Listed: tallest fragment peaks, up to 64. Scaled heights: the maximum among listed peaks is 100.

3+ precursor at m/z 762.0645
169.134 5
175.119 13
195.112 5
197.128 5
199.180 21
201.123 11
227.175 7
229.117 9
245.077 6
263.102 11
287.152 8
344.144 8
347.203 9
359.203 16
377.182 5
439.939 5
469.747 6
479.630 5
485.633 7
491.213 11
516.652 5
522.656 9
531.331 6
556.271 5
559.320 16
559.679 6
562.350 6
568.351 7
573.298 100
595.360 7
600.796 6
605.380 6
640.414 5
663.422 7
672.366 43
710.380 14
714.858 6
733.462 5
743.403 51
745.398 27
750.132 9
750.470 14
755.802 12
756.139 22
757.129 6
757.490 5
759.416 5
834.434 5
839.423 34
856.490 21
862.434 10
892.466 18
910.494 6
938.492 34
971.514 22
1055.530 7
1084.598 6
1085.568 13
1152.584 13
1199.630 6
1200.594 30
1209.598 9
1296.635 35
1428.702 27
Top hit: LREPVDEVFDLDLAVPETAR
Assignment confidence: 99%
Close rivals: none
Formula: C101H162N26O34; Backbone bonds with an ion: 13 of 19; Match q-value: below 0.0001; Neutral mass: 2283.172 Da
Peak assignments:
169.134 5 internal PV-CO
175.119 13 y1
195.112 5 unknown
197.128 5 internal PV
199.180 21 unknown
201.123 11 internal EV-CO
227.175 7 unknown
229.117 9 internal EV
245.077 6 internal DE
263.102 11 internal FD
287.152 8 y5(2+)
344.144 8 internal VDE
347.203 9 y3
359.203 16 unknown
377.182 5 unknown
439.939 5 unknown
469.747 6 b8(2+)
479.630 5 unknown
485.633 7 unknown
491.213 11 internal DEVF
516.652 5 unknown
522.656 9 unknown
531.331 6 unknown
556.271 5 y5-NH3
559.320 16 unknown
559.679 6 unknown
562.350 6 unknown
568.351 7 unknown
573.298 100 y5
595.360 7 b5
600.796 6 b10(2+)
605.380 6 unknown
640.414 5 unknown
663.422 7 unknown
672.366 43 y6
710.380 14 b6
714.858 6 b12(2+)
733.462 5 unknown
743.403 51 y7
745.398 27 unknown
750.132 9 unknown
750.470 14 unknown
755.802 12 unknown
756.139 22 unknown
757.129 6 unknown
757.490 5 unknown
759.416 5 unknown
834.434 5 unknown
839.423 34 b7
856.490 21 y8
862.434 10 unknown
892.466 18 unknown
910.494 6 a8
938.492 34 b8
971.514 22 y9
1055.530 7 b19(2+)
1084.598 6 y10
1085.568 13 b9
1152.584 13 unknown
1199.630 6 y11
1200.594 30 b10
1209.598 9 unknown
1296.635 35 b11-NH3
1428.702 27 b12

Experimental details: The study covers Macaca mulatta and Rattus norvegicus. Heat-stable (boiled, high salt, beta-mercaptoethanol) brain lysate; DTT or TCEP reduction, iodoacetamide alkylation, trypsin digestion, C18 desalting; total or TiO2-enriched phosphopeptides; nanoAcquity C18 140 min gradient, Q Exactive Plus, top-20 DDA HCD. Experimental condition: material: dorsolateral prefrontal cortex; time: 25.3 years of age; age group: aged; extract: heat-stable fraction, total lysate (unenriched). The digesting enzyme was trypsin.